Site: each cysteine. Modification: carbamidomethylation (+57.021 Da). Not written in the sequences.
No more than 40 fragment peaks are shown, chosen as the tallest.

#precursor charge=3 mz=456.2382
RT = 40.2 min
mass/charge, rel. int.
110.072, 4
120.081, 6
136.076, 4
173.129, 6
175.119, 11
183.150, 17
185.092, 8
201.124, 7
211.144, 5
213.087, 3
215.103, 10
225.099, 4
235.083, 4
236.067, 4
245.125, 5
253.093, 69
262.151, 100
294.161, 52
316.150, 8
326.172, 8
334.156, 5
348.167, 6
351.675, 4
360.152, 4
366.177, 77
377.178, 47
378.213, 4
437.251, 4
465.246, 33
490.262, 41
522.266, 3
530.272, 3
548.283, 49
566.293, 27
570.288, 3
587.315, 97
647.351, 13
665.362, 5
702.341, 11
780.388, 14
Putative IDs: {"DHLVTVDPLDSR": "99%"}
Mods: none | Chemical formula: C58H95N17O21 | Theoretical neutral mass: 1365.6888 Da | Mass error: +2.9 ppm | Bonds covered: 10 of 11 | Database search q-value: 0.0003 | Protein: glycogenin glucosyltransferase (LOC116291870, A0A6P8HJB6) | Termini: one end was not made by the enzyme | Order not shown by the fragments: D1-H2
Matched peaks:
262.15,y2
587.32,y5
366.18,b3
253.09,b2
294.16,y5 2+
548.28,b5-H2O
377.18,y3
490.26,y4
465.25,b4
566.29,b5
183.15,internal-PL-CO
780.39,b7
647.35,b6-H2O
702.34,y6
175.12,y1
215.10,internal-VD
185.09,internal-DP-CO
326.17,internal-DPL
316.15,internal-TVD
201.12,internal-VT
173.13,internal-VT-CO
348.17,b3-H2O
211.14,internal-PL
665.36,b6
245.13,y2-NH3
437.25,a4
360.15,y3-NH3
225.10,a2
110.07,H immonium
235.08,b2-H2O
351.68,y6 2+
570.29,y5-NH3
213.09,internal-DP

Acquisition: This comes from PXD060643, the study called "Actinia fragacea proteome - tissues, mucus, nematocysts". The sample is from Actinia fragacea. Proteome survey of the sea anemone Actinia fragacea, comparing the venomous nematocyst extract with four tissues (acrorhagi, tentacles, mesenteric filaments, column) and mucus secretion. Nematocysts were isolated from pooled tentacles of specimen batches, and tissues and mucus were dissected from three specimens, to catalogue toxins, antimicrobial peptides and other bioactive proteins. Experimental condition: extract: SDT buffer protein extract, trypsin digest. Protein cleavage by trypsin. Acquisition: HCD on Q Exactive HF.